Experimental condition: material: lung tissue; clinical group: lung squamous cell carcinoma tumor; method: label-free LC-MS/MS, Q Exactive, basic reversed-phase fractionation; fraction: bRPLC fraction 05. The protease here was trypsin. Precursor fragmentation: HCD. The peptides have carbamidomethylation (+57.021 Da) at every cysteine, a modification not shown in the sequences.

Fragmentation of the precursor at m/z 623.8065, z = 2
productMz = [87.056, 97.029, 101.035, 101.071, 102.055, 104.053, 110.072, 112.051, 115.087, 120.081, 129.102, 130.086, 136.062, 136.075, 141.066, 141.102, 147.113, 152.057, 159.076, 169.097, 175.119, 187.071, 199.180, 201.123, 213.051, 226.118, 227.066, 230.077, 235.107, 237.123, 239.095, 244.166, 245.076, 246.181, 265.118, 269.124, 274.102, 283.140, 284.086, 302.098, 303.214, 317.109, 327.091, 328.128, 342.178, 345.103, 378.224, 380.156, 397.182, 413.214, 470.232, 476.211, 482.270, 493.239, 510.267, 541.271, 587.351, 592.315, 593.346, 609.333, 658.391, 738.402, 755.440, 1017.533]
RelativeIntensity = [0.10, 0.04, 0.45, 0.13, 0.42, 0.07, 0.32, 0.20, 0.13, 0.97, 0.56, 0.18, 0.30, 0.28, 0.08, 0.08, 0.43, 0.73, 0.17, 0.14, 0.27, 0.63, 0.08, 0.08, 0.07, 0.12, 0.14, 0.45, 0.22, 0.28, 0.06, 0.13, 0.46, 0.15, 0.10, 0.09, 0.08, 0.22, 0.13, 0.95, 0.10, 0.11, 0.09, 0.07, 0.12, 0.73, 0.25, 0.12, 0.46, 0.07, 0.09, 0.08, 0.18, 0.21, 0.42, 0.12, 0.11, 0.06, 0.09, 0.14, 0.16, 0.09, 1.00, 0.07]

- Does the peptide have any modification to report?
  Yes, specifically carbamylation on the N-terminus.

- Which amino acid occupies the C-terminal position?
  It is lysine (K).

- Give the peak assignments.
  755.440: y7, 120.081: immonium F, 345.103: b3, 129.102: y1-18, 397.182: internal PANN, 230.077: b2, 101.035: b1, 147.113: y1, 510.267: internal PANNI, 102.055: immonium E, 378.224: y7(2+), 283.140: internal PAN, 130.086: y1-17, 658.391: y6, 246.181: y2, 609.333: internal PANNIV, 342.178: internal NNI, 317.109: a3, 587.351: y5, 87.056: immonium N, 327.091: b3-18, 413.214: internal ANNI, 1017.533: y9

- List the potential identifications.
  [Carbamyl]-GEDFPANNIVK
Estimated confidence: secure, 99%
Other contenders: none in contention

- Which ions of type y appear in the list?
  y1, y2, y5, y6, y7 and y9.